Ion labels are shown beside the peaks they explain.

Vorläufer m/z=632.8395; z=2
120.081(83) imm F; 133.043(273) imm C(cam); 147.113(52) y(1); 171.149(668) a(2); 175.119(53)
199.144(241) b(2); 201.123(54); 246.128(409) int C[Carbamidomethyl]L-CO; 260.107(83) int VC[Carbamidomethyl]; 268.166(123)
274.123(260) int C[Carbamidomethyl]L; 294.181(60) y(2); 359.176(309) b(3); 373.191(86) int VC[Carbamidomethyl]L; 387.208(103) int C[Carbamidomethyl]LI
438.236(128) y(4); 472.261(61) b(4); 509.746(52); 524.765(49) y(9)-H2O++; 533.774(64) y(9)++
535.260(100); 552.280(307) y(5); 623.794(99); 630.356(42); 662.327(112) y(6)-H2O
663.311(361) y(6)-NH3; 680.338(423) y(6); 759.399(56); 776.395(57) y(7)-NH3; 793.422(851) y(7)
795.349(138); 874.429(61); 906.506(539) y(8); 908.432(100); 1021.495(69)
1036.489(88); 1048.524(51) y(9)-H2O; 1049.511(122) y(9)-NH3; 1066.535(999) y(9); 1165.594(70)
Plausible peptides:
1. VVC[Carbamidomethyl]LIQNGSFK: very strong, 99%
Share of listed intensity explained: 86%
Bonds covered: 8 of 10
From protein: Signal recognition particle subunit SRP72 (Srp72, F8VQC1)
Protein positions: 52-62
Observed mass: 1263.664 Da

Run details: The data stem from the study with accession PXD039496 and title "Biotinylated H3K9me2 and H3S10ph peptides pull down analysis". Sample: Mus musculus. Experimental condition: strain: EGFP-SSC cell line; material: spermatogonial stem cell lysate; time: 48 h differentiation co-culture; extract: biotin-streptavidin peptide pull-down, on-bead digest. The peptides come from proteins digested with trypsin. Mass spectrometer: Orbitrap Fusion Lumos. Peaks come from MaxQuant's processed lists, in which most multiply charged fragments are given as 1+.